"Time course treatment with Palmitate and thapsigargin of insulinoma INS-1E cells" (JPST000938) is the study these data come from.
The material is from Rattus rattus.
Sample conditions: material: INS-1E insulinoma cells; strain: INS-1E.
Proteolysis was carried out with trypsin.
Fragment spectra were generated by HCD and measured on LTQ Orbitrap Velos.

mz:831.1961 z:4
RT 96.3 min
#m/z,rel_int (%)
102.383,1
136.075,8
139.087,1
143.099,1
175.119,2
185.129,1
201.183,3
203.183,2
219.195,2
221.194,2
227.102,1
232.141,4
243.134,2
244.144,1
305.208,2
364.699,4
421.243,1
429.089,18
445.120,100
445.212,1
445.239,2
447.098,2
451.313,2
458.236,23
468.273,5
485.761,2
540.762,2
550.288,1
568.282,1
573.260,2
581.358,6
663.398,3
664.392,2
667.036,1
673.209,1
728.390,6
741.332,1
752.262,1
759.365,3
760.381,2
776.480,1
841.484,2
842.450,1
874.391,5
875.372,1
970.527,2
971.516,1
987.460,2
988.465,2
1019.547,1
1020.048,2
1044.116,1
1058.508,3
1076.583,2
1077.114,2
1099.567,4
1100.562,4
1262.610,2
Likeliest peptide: (+304.21)-YLM(+15.99)IEEYLTK(+304.21)ELLALDSVDPEGR
Match confidence: 99%
Formula: C135[13C]14H241N33[15N]2O47S
Monoisotopic mass: 3320.7675 Da
Matched intensity: 37%
Backbone bonds with an ion: 16 of 22
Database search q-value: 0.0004
Precursor neutral mass: 3320.755 Da
Identified fragments:
ion	m/z
Imm-Y	136.075
y1	175.119
y2	232.141
whole tag	305.208
y4	458.236
b1	468.273
y5	573.260
b2	581.358
internal-TK(+304.21)E	663.398
b3-CH4SO	664.392
b3	728.390
y7-H2O	741.332
y7	759.365
y7 M+1	760.381
internal-LTK(+304.21)E	776.480
b4	841.484
y8	874.391
b5	970.527
b5 M+1	971.516
y9	987.460
y9 M+1	988.465
b11++	1019.547
b11++ M+1	1020.048
y10	1058.508
b6	1099.567
b6 M+1	1100.562
b7	1262.610